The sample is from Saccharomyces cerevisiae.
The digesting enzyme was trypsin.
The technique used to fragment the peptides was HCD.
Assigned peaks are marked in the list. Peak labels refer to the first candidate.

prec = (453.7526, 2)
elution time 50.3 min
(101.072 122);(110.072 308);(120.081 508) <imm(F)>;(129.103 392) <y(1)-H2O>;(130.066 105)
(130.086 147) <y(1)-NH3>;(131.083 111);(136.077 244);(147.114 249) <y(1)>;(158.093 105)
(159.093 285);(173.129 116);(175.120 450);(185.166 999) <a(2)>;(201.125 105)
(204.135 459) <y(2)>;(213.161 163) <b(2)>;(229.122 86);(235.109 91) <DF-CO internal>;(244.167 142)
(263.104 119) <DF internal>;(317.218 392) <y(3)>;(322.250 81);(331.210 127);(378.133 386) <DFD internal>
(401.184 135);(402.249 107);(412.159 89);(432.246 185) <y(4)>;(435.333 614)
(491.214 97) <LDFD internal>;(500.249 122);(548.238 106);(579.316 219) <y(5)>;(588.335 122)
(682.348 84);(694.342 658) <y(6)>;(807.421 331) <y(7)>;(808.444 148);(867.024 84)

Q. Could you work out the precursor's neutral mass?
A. Subtract 1.00728 from the m/z and multiply the result by 2: 905.491 Da.

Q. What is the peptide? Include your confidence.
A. VLDFDLGK
How sure: 0.99
Could also be: none

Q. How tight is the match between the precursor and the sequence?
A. Referenced to the computed m/z of 453.7502, the error is +5.3 ppm.

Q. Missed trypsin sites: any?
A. No.